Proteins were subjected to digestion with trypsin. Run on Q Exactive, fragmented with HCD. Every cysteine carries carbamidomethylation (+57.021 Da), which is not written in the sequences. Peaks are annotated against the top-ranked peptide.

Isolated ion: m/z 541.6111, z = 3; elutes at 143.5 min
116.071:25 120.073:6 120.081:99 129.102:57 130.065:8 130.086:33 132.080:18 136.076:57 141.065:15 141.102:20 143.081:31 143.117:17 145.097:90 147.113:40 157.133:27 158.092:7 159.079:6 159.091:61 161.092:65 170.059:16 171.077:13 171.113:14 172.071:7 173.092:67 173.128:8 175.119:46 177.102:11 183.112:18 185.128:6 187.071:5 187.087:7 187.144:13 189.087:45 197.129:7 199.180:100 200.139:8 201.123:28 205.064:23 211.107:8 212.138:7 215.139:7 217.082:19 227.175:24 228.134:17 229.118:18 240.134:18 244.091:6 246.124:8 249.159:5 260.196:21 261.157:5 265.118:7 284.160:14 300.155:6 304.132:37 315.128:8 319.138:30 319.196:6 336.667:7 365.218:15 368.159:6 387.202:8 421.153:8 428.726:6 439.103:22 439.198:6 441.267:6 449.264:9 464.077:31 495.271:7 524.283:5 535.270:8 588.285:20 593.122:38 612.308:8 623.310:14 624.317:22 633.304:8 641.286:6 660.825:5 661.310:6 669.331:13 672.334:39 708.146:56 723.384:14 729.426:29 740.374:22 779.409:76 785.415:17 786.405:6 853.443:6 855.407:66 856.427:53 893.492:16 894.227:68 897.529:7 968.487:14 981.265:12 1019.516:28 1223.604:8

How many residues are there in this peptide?
Residue count: 15.

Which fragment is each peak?
116.071 y2-NH3++, 120.081 immonium F, 129.102 y1-H2O, 130.086 y1-NH3, 136.076 immonium Y, 145.097 a2, 147.113 y1, 173.092 b2, 319.138 internal NGF, 319.196 y3, 336.667 y6++, 368.159 internal GFY, 428.726 y8++, 439.198 internal GFYA, 535.270 y5, 612.308 y11++, 660.825 y12-NH3++, 669.331 y12++, 672.334 y6, 785.415 y7, 1019.516 y9, 1223.604 y11

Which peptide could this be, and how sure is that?
TAINGFYAIHTDATK (firm, 99%)

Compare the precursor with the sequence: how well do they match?
The error is +0.9 ppm, given a calculated m/z of 541.6106.

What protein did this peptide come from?
Uncharacterized protein (TRIADDRAFT_59873, B3S6N9, Trichoplax adhaerens), residues 50 to 64.

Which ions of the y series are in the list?
y1, y3, y5, y6, y7, y8, y9, y11 and y12.